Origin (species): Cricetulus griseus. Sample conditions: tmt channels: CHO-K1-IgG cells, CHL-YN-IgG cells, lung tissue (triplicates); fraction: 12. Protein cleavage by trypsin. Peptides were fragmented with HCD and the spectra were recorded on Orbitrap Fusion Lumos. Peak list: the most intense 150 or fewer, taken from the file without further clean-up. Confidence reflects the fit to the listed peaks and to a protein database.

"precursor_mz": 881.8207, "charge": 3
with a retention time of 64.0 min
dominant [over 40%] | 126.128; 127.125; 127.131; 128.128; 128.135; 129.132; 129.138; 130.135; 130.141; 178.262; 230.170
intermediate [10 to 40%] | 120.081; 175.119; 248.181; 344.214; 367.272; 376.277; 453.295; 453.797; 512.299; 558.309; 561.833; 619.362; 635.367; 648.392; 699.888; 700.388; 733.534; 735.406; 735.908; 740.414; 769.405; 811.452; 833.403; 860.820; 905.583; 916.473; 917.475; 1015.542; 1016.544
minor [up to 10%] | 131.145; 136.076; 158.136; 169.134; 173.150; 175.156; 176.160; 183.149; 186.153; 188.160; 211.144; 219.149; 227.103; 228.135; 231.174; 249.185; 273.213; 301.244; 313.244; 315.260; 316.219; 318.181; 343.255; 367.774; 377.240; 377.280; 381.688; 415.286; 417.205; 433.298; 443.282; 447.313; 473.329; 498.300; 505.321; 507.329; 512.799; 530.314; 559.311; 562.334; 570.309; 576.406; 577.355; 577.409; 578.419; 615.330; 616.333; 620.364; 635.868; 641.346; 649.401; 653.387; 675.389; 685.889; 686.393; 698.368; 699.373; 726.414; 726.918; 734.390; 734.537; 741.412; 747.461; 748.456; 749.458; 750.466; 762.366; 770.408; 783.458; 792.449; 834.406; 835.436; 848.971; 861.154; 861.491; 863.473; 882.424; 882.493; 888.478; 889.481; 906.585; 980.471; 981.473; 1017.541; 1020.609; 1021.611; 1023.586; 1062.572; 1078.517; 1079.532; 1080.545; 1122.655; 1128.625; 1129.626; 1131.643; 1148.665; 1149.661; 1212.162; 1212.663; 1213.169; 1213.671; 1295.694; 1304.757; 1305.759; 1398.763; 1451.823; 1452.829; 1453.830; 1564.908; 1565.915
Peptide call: [TMT6plex]-NVDGM[Oxidation]AFVIFGVQDGDK[TMT6plex]K[TMT6plex] (secure)
Mods: a TMT 6/10/11-plex tag on the N-terminus, oxidation on M5, a TMT 6/10/11-plex tag on K17 and a TMT 6/10/11-plex tag on K18 | Theoretical neutral mass: 2642.4347 Da | Error: +2.1 ppm | Share of listed intensity explained: 66% | Backbone bonds with an ion: 15 of 17 | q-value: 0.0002 | Precursor neutral mass: 2642.440 Da | Order not shown by the fragments: G11-V12, G15-D16
Fragment ions: whole tag 230.170, reporter ion 127.125, reporter ion 129.138, reporter ion 130.141, reporter ion 128.128, reporter ion 127.131, reporter ion 128.135, reporter ion 129.132, reporter ion 126.128, reporter ion 130.135, y1 376.277, F immonium 120.081, b7-CH4SO 916.473, b3 558.309, b6-CH4SO 769.405, y2²⁺ 367.272, y2 733.534, b1 344.214, y4²⁺ 453.295, b8-CH4SO 1015.542, b7-CH4SO M+1 917.475, y4 905.583, b6 833.403, b8-CH4SO M+1 1016.544, y4²⁺ M+1 453.797, b6 M+1 834.406, y9 M+1 1452.829, whole tag M+1 231.174, b6-CH4SO M+1 770.408, y8 1304.757, b4 615.330, y8 M+1 1305.759, b5-CH4SO 698.368, a2 415.286, b7 980.471, y9 1451.823, b5 762.366, y2 M+1 734.537, b7 M+1 981.473, y6 1148.665, y4 M+1 906.585, y16³⁺ 734.390, b9-CH4SO M+1 1129.626, b8 1079.532, a1 316.219, b3 M+1 559.311, y6-NH3 1131.643, y5 1020.609, b2 443.282, y2²⁺ M+1 367.774, y9²⁺ M+1 726.918, a3 530.314, b8 M+1 1080.545, b9-CH4SO 1128.625, y9²⁺ 726.414, y6 M+1 1149.661, y5 M+1 1021.611, y10 M+1 1565.915, y1 M+1 377.280, y9 M+2 1453.830, b5-CH4SO M+1 699.373, b4 M+1 616.333, reporter ion 131.145, b8-CH4SO M+2 1017.541, y10 1564.908, int. AFV 318.181